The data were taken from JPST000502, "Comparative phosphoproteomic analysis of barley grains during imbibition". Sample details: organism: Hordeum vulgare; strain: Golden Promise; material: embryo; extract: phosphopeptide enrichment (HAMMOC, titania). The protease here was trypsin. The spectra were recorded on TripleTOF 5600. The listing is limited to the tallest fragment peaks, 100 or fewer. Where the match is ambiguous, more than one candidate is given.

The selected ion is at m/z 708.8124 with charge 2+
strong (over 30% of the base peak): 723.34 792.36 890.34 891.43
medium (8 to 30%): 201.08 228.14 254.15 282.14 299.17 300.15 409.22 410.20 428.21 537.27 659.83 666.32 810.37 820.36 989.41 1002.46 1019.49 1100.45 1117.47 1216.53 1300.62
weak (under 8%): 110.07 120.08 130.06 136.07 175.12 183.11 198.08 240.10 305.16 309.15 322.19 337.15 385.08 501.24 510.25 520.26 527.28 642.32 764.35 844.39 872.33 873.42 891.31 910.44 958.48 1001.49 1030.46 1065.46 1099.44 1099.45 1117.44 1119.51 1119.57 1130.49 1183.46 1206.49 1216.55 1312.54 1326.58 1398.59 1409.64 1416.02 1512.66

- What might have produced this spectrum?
  EAVQVS[+79.9663]GEQSFR
Chance of being right: 0.99

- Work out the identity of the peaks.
  immonium F 120.08, y1+ 175.12, b3-H2O+ 282.14, int AVQ 299.17, b3+ 300.15, y2-NH3+ 305.16, y2+ 322.19, y3+ 409.22, b4-H2O+ 410.20, b4+ 428.21, b5-NH3+ 510.25, y4-NH3+ 520.26, b5+ 527.28, y4+ 537.27, precursor-H3PO4++ 659.83, y5+ 666.32, y6+ 723.34, y7-H3PO4+ 792.36, y7-H2O+ 872.33, y7+ 890.34, y8-H3PO4+ 891.43, y8+ 989.41, y9-H3PO4+ 1019.49, y9-H2O+ 1099.45, y9-NH3+ 1100.45, y9+ 1117.47, y10+ 1216.53

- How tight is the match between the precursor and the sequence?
  The error is +1.4 ppm, given a calculated m/z of 708.8114.

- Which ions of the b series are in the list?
  b3, b4 and b5.